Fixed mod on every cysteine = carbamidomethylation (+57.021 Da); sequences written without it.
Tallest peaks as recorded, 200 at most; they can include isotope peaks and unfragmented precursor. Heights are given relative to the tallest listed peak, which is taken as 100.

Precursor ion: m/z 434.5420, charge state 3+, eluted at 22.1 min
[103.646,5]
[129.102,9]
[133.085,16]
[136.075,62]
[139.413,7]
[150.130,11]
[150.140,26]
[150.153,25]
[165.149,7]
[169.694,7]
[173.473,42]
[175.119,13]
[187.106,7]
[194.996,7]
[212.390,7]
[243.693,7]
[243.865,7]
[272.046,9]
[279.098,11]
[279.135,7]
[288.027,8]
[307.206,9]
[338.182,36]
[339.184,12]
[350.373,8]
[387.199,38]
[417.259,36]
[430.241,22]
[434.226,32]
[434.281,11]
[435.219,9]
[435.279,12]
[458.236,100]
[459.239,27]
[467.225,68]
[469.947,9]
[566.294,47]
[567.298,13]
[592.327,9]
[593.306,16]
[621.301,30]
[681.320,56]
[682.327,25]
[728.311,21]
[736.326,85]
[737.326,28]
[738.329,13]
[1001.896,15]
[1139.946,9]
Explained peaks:
y1: 175.119
y2: 338.182
y3: 467.225
y4: 566.294
y5: 681.320
b3: 387.199
b4: 458.236
b5: 621.301
b6: 736.326
a4: 430.241
a5: 593.306
int(YD): 279.098
Y immonium: 136.075
y2 isotope: 339.184
b4 isotope: 459.239
y4 isotope: 567.298
y5 isotope: 682.327
b6 isotope: 737.326
b6 2nd isotope: 738.329
Top hit: RTEAYDVEYR (0.99)
Chemical formula: C56H84N16O20
Error: -0.5 ppm
Protein match: 60S ribosomal protein L7 (rpl701, B6K472)
Organism: Schizosaccharomyces japonicus
Precursor neutral mass: 1300.604 Da

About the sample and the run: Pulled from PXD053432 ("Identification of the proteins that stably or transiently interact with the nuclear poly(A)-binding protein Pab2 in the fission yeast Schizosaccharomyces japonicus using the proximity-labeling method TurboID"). Taxonomy: Schizosaccharomyces japonicus. Cells lysed in RIPA buffer; biotinylated proteins captured on streptavidin beads, trypsin-digested, desalted on SOLAµ plates; label-free nanoLC-MS/MS (Easy-nLC 1200, 60-min C18 gradient) on Orbitrap Fusion; MaxQuant search. Conditions of this sample: material: vegetative cells; genotype: Pab2-TurboID fusion; treatment: bait: Pab2-TurboID proximity labeling; extract: streptavidin enrichment of biotinylated proteins. The digest was prepared with trypsin. Acquisition details: instrument Orbitrap Fusion, fragmentation HCD.